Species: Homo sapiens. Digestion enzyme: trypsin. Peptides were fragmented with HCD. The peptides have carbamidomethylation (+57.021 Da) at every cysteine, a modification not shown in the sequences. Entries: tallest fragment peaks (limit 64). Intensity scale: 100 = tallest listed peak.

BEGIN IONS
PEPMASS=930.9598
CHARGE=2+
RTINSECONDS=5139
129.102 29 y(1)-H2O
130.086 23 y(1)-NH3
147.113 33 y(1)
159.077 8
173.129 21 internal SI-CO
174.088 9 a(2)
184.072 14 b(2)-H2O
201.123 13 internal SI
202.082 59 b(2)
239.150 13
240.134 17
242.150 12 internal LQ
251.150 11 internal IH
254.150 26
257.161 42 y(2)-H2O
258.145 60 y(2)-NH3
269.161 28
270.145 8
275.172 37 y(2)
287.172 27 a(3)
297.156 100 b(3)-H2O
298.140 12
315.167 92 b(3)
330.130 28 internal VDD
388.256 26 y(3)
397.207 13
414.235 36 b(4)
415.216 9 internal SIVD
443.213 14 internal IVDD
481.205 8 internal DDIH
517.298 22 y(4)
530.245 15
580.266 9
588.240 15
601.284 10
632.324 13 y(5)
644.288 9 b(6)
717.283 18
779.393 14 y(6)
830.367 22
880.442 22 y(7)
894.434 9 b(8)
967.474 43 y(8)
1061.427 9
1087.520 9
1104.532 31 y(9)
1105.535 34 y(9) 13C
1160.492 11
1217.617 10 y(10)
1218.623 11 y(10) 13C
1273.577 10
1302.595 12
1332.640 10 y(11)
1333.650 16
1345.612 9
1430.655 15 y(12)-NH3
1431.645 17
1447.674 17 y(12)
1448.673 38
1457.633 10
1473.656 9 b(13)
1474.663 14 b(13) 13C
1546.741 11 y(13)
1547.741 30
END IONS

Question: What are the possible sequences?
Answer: {"(+43.01)-ASIVDDIHSTFDELQK": 0.99}

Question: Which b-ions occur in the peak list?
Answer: b2, b3, b4, b6, b8 and b13.

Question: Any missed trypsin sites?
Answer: No, none.